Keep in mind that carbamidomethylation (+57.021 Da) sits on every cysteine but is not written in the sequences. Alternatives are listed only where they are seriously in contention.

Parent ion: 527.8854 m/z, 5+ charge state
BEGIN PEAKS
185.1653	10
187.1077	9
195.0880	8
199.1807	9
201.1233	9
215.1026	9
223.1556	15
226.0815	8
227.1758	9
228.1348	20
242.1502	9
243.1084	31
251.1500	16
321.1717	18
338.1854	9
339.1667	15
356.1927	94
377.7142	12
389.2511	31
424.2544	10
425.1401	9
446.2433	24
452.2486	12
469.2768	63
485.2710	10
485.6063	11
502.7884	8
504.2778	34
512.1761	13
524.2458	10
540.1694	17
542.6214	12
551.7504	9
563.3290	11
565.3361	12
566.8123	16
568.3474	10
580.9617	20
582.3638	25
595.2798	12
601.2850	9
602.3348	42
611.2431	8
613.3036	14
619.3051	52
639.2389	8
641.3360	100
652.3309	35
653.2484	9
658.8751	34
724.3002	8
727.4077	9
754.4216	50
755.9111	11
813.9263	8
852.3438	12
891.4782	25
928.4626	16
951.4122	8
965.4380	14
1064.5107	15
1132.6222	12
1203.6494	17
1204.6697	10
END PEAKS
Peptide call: INQLLVVDDDGHLAGALHIHDLTR
Probability correct: 99%
Could also be: none found
PTMs: none | Chemical formula: C115H187N35O36 | Calculated mass: 2634.3878 Da | Precursor mass error: +1.1 ppm | Share of listed intensity explained: 80% | Backbone bonds with an ion: 19 of 23 | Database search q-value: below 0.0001 | From protein: D-arabinose 5-phosphate isomerase (kdsD2, Q1LRN3) | Protein positions: 300-323 | Residues the ladder does not order: I1-N2, G15-A16, L22-R24
Peak labels:
BEGIN PEAKS
185.1653	10 unassigned
187.1077	9 internal VD-CO
195.0880	8 internal GH
199.1807	9 internal LL-CO
201.1233	9 unassigned
215.1026	9 internal VD
223.1556	15 internal HL-CO
226.0815	8 unassigned
227.1758	9 internal LL
228.1348	20 b2
242.1502	9 internal QL
243.1084	31 internal NQ
251.1500	16 internal HL
321.1717	18 y5 2+
338.1854	9 b3-H2O
339.1667	15 b3-NH3
356.1927	94 b3
377.7142	12 y6 2+
389.2511	31 y3
424.2544	10 unassigned
425.1401	9 internal DDGH
446.2433	24 y7 2+
452.2486	12 b4-NH3
469.2768	63 b4
485.2710	10 y13 3+
485.6063	11 y13 3+ isotope
502.7884	8 y8 2+
504.2778	34 y4
512.1761	13 unassigned
524.2458	10 unassigned
540.1694	17 unassigned
542.6214	12 y15 3+
551.7504	9 unassigned
563.3290	11 unassigned
565.3361	12 b5-NH3
566.8123	16 y10 2+
568.3474	10 unassigned
580.9617	20 y16 3+
582.3638	25 b5
595.2798	12 unassigned
601.2850	9 unassigned
602.3348	42 y11 2+
611.2431	8 unassigned
613.3036	14 unassigned
619.3051	52 y17 3+
639.2389	8 unassigned
641.3360	100 y5
652.3309	35 y18 3+
653.2484	9 unassigned
658.8751	34 y12 2+
724.3002	8 unassigned
727.4077	9 y13 2+
754.4216	50 y6
755.9111	11 y14 2+
813.9263	8 unassigned
852.3438	12 unassigned
891.4782	25 y7
928.4626	16 y17 2+
951.4122	8 unassigned
965.4380	14 unassigned
1064.5107	15 unassigned
1132.6222	12 y10
1203.6494	17 y11
1204.6697	10 unassigned
END PEAKS

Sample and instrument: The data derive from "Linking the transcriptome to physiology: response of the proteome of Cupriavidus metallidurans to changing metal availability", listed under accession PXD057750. Taxonomy: Cupriavidus metallidurans CH34. Sample details: medium: Tris-buffered mineral salt medium with sodium gluconate. Proteolytic enzyme: trypsin. Instrument and fragmentation method: Orbitrap Exploris 480, HCD.